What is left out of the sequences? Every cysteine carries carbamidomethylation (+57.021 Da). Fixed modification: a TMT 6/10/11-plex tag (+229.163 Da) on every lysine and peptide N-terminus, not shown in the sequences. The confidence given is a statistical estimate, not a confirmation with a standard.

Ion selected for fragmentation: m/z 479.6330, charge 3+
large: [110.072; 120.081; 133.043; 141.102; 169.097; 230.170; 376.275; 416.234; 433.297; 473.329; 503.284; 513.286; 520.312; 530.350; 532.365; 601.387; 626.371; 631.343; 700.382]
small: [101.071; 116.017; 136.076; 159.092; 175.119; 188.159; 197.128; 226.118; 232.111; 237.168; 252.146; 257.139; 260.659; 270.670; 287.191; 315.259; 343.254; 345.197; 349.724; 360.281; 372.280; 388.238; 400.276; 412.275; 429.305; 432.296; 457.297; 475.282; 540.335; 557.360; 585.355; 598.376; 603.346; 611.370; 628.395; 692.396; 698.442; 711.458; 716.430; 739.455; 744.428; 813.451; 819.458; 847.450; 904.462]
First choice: DAPLIPAGPK, 99%
Mods: only the fixed ones
Error: -2.3 ppm
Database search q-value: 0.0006
Measured neutral mass: 1435.877 Da
Order taken from the database: none
Peak identities: 226.118 (internal-PAG); 230.170 (whole tag); 237.168 (y2^2+); 345.197 (b1); 349.724 (y5^2+); 376.275 (y1); 388.238 (a2); 416.234 (b2); 473.329 (y2); 513.286 (b3); 530.350 (y3); 598.376 (a4); 601.387 (y4); 626.371 (b4); 698.442 (y5); 711.458 (a5); 739.455 (b5)
Looks chimeric with: LCQLCVGK (3+, m/z 479.28): 433.297 (y2); 503.284 (b2); 532.365 (y3); 631.343 (b3); 692.396 (y4); 744.428 (b4); 904.462 (b5)

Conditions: The sample was obtained from Canis lupus familiaris. Recorded for this sample: material: cerebrospinal fluid. The protein sample was treated with trypsin for digestion. Spectra from Q Exactive Plus.